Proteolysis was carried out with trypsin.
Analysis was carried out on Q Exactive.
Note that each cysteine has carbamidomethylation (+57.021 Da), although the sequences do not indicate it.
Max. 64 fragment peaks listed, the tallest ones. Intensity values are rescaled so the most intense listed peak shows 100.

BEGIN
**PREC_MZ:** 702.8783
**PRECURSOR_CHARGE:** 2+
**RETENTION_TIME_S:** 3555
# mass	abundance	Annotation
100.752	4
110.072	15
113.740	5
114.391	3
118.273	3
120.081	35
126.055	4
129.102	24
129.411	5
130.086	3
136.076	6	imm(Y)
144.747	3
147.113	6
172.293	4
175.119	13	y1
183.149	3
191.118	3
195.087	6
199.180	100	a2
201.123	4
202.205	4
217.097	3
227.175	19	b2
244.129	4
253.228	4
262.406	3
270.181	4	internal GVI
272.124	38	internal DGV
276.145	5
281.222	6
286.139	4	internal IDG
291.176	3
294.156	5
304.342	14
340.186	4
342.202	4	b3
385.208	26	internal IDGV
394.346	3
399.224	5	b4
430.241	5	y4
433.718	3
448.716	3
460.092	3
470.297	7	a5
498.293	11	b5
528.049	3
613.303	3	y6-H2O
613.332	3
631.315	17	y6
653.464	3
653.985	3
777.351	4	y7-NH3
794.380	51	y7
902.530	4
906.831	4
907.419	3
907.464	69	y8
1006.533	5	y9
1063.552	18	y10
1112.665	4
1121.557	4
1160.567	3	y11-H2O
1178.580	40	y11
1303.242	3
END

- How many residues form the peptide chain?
  Length: 13 residues.

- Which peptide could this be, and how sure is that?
  LIDGVIYSNGPTR, probability 0.99

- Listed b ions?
  b2, b3, b4 and b5.

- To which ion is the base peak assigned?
  It is a2 at m/z 199.180: the first 2 residues (LI), charge 1+, minus CO.

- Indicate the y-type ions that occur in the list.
  y1, y4, y6, y7, y8, y9, y10 and y11.

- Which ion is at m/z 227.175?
  Assignment for m/z 227.175: b2, i.e. the first 2 residues (LI), charge 1+.